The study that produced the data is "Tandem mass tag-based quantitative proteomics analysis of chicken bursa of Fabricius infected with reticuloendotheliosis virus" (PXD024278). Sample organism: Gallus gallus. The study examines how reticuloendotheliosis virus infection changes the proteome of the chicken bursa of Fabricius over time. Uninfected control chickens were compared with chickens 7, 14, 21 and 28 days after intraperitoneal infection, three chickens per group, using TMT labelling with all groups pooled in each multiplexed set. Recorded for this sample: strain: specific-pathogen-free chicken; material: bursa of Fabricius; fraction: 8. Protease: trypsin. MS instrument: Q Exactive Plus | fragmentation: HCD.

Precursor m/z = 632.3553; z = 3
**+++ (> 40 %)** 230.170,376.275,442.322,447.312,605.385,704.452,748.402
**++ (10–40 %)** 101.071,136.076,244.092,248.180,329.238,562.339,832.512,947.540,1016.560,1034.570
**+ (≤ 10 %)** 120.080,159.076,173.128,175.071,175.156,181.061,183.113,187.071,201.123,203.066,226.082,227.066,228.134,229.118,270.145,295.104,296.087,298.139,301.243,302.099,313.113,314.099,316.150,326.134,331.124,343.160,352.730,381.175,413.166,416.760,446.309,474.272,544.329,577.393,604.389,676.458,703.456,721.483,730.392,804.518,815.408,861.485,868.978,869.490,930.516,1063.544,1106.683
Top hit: (tmt)-VLYVQDSLDADAK(tmt)
Conf.: 0.99
Runners-up: n/a
Mods: a TMT 6/10/11-plex tag on the N-terminus and a TMT 6/10/11-plex tag on K13
Theoretical neutral mass: 1894.0453 Da
Mass error: -0.7 ppm
Backbone bonds with an ion: 11 of 12
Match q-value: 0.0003
Neutral mass: 1894.044 Da
Annotation: y1 at 376.275, y2 at 447.312, y3 at 562.339, y5 at 748.402, y6 at 861.485, y8 at 1063.544, b1 at 329.238, b2 at 442.322, b3 at 605.385, b4 at 704.452, b5 at 832.512, b6 at 947.540, b7 at 1034.570, y3-18 at 544.329, y5-18 at 730.392, b6-17 at 930.516, b7-18 at 1016.560, a1 at 301.243, a3 at 577.393, a4 at 676.458, a5 at 804.518, DA-28 internal at 159.076, SL-28 internal at 173.128, DS-28 internal at 175.071, SL-18 internal at 183.113, DA internal at 187.071, SL internal at 201.123, DS internal at 203.066, VQ internal at 228.134, LD internal at 229.118, QD internal at 244.092, DSL-18 internal at 298.139, DAD internal at 302.099, QDS-18 internal at 313.113, DSL internal at 316.150, QDS internal at 331.124, VQD internal at 343.160, immonium Q at 101.071, immonium Y at 136.076, whole tag at 230.170